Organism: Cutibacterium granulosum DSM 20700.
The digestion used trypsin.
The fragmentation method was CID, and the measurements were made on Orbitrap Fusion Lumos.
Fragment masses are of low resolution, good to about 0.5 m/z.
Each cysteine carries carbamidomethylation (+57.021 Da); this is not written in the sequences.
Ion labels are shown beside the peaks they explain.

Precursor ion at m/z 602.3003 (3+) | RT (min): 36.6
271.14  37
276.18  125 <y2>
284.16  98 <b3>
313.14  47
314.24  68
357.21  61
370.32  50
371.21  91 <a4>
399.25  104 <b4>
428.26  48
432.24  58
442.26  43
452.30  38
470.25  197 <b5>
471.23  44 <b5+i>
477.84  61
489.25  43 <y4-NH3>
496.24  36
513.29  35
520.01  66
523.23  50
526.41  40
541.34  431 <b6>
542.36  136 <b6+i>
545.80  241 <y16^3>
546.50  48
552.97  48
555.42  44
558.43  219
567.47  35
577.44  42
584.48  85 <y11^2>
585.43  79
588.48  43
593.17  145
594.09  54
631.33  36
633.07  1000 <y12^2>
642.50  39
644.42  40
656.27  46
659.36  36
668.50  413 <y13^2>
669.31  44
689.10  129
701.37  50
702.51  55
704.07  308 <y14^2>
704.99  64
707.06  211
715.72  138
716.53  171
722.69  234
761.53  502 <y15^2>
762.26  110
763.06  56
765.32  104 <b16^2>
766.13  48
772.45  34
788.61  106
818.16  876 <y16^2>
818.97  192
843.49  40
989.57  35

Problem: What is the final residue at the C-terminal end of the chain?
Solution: Arginine (R)

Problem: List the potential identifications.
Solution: AVLDAAPEGPAHLGDDTR
Match confidence: 99%
Other candidates: none in contention

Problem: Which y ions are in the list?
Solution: y2, y11, y12, y13, y14, y15 and y16.